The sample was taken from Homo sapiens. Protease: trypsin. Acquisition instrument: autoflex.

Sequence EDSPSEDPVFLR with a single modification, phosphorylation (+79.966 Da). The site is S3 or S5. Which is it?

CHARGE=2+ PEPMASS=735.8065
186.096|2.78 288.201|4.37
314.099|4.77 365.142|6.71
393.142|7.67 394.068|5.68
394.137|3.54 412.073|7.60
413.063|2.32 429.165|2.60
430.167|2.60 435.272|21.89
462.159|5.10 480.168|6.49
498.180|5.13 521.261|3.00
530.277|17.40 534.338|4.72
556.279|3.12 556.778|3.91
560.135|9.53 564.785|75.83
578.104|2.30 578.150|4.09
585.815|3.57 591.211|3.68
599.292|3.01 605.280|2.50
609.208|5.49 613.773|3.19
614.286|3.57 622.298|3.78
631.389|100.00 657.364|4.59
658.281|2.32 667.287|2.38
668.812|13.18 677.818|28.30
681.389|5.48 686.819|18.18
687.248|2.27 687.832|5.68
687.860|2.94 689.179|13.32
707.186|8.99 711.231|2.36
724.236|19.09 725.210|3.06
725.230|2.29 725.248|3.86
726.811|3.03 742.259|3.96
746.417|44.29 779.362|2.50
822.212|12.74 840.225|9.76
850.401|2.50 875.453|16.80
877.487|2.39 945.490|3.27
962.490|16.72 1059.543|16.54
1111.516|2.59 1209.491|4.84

Agreement with y9 2+ at 530.277, y8 at 962.490 and y9 at 1059.543 is found for S3 but not for S5. It sits on S3: EDS[Phospho]PSEDPVFLR.

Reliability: 99%
Fragment assignments: 288.201 y2, 314.099 b3-H3PO4, 412.073 b3, 435.272 y3, 498.180 b5-H3PO4, 530.277 y9 2+, 534.338 y4, 564.785 y10-H3PO4 2+, 578.150 b5-H2O, 613.773 y10 2+, 622.298 y11-H3PO4 2+, 631.389 y5, 686.819 p-H3PO4 2+, 707.186 b6-H2O, 746.417 y6, 822.212 b7-H2O, 840.225 b7, 875.453 y7, 962.490 y8, 1059.543 y9